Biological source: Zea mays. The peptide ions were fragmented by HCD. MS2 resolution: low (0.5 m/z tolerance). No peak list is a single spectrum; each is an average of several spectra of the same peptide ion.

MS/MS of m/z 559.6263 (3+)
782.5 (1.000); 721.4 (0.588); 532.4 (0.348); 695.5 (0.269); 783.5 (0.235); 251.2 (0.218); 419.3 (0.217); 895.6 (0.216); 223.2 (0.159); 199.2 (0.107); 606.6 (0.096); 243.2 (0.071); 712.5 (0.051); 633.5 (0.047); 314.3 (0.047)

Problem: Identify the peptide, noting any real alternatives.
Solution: LHFPSSIISYIEDR
Probability correct: 0.99
Lower-ranked matches: -

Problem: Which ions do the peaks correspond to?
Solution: y3 419.3, y4 532.4, y5 695.5, b2 251.2, a2 223.2, y6 or b7 782.5, y7 or b8 895.6

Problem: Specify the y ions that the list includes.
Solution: y3, y4 and y5.

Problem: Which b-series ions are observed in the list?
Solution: b2.

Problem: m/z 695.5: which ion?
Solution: The ion at m/z 695.5 is y5, corresponding to the last 5 residues (YIEDR), charge 1+.